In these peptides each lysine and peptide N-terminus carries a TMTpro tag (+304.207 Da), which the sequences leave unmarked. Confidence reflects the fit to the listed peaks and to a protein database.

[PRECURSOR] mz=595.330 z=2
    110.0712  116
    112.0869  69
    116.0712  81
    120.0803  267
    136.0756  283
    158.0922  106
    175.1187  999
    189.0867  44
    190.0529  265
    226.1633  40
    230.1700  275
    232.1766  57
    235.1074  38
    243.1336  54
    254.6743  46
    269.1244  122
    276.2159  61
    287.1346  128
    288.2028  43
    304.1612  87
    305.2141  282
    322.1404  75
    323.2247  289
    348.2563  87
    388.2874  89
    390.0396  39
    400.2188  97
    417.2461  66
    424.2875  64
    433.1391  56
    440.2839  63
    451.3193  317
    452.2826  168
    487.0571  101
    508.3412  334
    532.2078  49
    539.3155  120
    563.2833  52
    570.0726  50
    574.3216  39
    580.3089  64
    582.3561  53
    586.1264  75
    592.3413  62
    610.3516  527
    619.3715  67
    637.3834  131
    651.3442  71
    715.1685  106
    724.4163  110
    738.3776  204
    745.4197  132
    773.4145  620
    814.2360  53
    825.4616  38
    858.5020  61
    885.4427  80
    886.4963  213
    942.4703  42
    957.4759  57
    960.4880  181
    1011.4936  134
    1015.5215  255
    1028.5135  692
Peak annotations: 175.1187 = y1, 304.1612 = y2, 417.2461 = y3, 580.3089 = y4, 651.3442 = y5, 738.3776 = y6, 452.2826 = b1, 539.3155 = b2, 610.3516 = b3, 773.4145 = b4, 886.4963 = b5, 158.0922 = y1-17, 287.1346 = y2-17, 400.2188 = y3-17, 563.2833 = y4-17, 592.3413 = b3-18, 424.2875 = a1, 582.3561 = a3, 745.4197 = a4, 858.5020 = a5, 235.1074 = internal-AY, 243.1336 = internal-LE, 322.1404 = internal-SAY, 112.0869 = immonium R-17, 120.0803 = immonium F, 136.0756 = immonium Y, 305.2141 = intact tag
ID: FSAYLER
Confidence: 0.99
Modifications: only the fixed ones
Chemical formula: C49[13C]7H85N11[15N]2O15
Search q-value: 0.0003
Neutral mass: 1188.645 Da
Residues the ladder does not order: none

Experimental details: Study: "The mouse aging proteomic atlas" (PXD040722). Source organism: Mus musculus. Conditions of this sample: strain: C57BL/6J; genotype: wild type; mixed in run: ages 6, 15, 24 and 30 months. For digestion, trypsin was used. MS/MS acquired on Orbitrap Fusion Lumos.